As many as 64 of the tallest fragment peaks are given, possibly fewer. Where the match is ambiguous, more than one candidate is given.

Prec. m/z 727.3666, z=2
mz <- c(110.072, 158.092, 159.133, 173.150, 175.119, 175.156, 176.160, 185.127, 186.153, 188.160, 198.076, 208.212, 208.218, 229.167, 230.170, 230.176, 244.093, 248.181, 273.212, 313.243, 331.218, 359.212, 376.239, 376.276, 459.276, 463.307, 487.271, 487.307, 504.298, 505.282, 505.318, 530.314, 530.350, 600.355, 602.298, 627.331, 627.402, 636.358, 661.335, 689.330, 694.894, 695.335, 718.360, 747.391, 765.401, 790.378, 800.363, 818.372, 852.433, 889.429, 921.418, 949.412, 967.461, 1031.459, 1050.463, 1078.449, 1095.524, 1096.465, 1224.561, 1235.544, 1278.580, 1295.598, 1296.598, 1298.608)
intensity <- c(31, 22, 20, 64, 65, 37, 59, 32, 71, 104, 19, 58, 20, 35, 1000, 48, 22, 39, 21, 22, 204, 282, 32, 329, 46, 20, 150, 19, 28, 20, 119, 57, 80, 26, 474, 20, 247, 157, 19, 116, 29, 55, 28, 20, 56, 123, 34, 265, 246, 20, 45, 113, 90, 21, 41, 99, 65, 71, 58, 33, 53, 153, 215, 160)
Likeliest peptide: (tmt)-EQDSEMEK(tmt) - 99%
Modified residues: a TMT 6/10/11-plex tag on the N-terminus and a TMT 6/10/11-plex tag on K8; Elemental formula: C54[13C]8H102N12[15N]2O23S; Calculated monoisotopic mass: 1452.7172 Da; Precursor mass error: +1.0 ppm; Matched intensity: 66%; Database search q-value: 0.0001; Organism: Homo sapiens; Residues whose order the peaks leave open: none
Peaks accounted for: 230.170 [intact tag]; 602.298 [b3+]; 376.276 [y1+]; 359.212 [b1+]; 818.372 [b5+]; 852.433 [y5+]; 331.218 [a1+]; 636.358 [y3+]; 487.271 [b2+]; 790.378 [a5+]; 505.318 [y2+]; 689.330 [b4+]; 949.412 [b6+]; 1078.449 [b7+]; 967.461 [y6+]; 1095.524 [y7+]; 765.401 [y4+]; 459.276 [a2+]; 921.418 [a6+]; 1050.463 [a7+]; 800.363 [b5-H2O+]; 718.360 [prec-H2O++]; 244.093 [int QD]; 747.391 [y4-H2O+]; 487.307 [y2-H2O+]; 661.335 [a4+]

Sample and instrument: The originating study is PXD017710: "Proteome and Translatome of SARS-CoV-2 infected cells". The analysed material came from Homo sapiens. Experimental condition: run type: fraction series; material: cells; fraction: 1. Digestion protease: trypsin. Spectra from Q Exactive HF, fragmentation method HCD.